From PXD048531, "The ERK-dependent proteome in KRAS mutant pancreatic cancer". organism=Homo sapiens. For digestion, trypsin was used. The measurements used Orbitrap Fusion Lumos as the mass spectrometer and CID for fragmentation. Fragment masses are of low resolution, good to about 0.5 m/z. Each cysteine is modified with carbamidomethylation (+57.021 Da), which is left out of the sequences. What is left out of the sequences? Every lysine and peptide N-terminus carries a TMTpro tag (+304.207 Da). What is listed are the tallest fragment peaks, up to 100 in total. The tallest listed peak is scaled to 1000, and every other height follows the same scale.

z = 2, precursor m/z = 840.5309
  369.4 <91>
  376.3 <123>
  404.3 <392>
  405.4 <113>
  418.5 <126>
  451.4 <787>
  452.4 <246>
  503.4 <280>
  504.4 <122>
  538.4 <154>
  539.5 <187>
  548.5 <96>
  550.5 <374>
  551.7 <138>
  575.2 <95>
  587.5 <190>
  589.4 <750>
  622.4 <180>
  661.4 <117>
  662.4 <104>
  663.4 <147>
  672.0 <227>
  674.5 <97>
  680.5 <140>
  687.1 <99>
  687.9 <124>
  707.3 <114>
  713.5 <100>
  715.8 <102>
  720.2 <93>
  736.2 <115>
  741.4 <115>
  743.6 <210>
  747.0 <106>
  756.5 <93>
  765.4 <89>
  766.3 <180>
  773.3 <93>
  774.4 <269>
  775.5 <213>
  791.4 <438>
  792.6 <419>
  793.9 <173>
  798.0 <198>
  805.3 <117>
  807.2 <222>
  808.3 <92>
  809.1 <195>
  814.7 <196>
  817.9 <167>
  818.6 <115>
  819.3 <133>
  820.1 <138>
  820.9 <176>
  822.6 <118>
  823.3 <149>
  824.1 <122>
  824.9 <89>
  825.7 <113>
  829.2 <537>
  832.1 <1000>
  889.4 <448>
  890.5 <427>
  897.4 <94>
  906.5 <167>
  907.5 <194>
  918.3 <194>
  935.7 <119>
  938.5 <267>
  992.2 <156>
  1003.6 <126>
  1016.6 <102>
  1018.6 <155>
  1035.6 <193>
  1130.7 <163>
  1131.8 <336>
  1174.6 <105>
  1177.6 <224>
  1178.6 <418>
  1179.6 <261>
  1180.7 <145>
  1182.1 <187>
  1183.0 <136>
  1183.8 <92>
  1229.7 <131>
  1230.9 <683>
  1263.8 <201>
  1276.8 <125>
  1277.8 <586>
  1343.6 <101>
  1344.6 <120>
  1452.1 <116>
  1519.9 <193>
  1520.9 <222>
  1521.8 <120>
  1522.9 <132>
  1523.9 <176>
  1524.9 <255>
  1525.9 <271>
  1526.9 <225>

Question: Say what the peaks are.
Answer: y1 451.4; y2 550.5; y3 663.4; y4 791.4; y5 906.5; y8 1177.6; y8^2 589.4; y9 1276.8; b1 404.3; b2 503.4; b4 661.4; b6 889.4; b8 1130.7; b9 1229.7; b5-H2O 756.5; a1 376.3; b1+i 405.4; y1+i 452.4; b2+i 504.4; y2+i 551.7

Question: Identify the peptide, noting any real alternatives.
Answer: VVGTIDQLVK, probability 0.99

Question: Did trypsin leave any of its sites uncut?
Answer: Zero missed sites.

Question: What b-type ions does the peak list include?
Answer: b1, b2, b4, b6, b8 and b9.

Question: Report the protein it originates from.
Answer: SURP and G-patch domain-containing protein 2 (SUGP2, Q8IX01), residues 586 to 595.